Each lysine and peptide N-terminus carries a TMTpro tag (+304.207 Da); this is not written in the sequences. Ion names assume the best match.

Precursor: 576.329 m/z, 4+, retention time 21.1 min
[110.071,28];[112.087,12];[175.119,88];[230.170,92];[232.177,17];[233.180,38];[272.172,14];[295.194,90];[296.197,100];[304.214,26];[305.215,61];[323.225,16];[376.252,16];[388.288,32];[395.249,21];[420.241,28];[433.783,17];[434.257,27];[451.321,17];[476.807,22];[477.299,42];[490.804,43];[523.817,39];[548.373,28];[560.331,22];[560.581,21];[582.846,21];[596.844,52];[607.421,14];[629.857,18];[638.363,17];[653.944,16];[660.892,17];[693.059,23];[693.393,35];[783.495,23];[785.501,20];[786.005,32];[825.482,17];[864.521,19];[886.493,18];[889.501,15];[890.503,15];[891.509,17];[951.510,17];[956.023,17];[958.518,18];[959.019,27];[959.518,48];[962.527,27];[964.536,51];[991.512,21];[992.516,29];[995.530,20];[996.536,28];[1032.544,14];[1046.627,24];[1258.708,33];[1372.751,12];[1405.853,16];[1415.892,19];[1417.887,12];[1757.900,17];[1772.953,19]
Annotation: 175.119 -> y1, 305.215 -> cleaved tag, 596.844 -> b5^2, 490.804 -> b3^2, 1258.708 -> y9-64, 434.257 -> b1, 304.214 -> y2^2, 1046.627 -> y7-64, 560.331 -> precursor-64^4, 560.581 -> precursor-64^4 isotope, 864.521 -> y5, 433.783 -> b2^2, 607.421 -> y2, 1372.751 -> y10-64, 112.087 -> imm. R-17
Potential peptides:
1) EKNPDM(+15.99)VAGEKR, probability 0.99
Formula: C80[13C]21H171N21[15N]6O30S
Theoretical neutral mass: 2301.2933 Da
Share of listed intensity explained: 26%
Cleavages seen: 7 of 11
Protein: Eukaryotic translation initiation factor 2 subunit 2 (EIF2S2, P20042)
Species: Homo sapiens
Precursor neutral mass: 2301.287 Da
Order taken from the database: P4-D5, M6-V7, A8-E10

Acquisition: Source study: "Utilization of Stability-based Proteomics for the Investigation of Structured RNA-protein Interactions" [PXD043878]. Organism: Homo sapiens. Proteolysis was carried out with trypsin. Peptides were fragmented with HCD and the spectra were recorded on Orbitrap Exploris 480.